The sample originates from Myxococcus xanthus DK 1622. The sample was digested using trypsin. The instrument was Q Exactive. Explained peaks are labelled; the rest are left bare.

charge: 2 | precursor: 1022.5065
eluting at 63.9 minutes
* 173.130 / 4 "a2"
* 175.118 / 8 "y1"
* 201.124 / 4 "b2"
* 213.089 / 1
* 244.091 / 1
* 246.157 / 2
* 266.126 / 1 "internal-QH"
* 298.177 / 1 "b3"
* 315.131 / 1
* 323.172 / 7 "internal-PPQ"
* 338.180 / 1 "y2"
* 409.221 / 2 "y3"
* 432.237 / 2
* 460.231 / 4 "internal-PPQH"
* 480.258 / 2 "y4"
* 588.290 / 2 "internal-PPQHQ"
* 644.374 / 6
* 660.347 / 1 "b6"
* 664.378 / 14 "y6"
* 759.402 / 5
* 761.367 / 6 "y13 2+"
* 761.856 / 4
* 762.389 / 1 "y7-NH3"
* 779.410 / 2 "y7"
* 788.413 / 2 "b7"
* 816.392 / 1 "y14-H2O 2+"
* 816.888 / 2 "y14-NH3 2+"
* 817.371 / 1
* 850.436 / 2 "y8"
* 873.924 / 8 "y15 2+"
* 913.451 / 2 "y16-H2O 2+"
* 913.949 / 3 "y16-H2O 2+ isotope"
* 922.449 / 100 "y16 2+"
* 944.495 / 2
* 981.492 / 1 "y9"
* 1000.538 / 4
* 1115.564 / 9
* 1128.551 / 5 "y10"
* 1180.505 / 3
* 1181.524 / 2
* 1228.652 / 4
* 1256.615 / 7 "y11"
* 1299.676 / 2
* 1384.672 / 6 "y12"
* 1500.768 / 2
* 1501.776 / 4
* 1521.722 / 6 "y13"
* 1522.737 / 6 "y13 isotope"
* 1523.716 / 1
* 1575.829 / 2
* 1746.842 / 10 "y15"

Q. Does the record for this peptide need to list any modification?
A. None to report.

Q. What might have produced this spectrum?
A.
1. SLPPQHQQFMADALAAYR	confident, 99%